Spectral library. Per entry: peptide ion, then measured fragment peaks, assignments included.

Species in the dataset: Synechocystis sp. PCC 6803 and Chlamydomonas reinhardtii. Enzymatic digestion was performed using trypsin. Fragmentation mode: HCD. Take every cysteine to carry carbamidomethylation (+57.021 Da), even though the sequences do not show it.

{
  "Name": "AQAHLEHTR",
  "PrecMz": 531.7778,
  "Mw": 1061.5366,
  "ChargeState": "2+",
  "moz": [149.776, 153.258, 170.813, 189.216, 200.102, 226.272, 230.247, 257.123, 396.708, 413.223, 542.267, 650.320, 655.350, 745.050, 792.410, 863.445],
  "h": [8, 9, 8, 8, 11, 100, 8, 8, 21, 12, 15, 10, 16, 9, 18, 33],
  "ion": ["", "", "", "", "b(2)", "", "", "", "y(6)^2", "y(3)", "y(4)", "b(6)", "y(5)", "", "y(6)", "y(7)"]
}
Estimated confidence: 0.99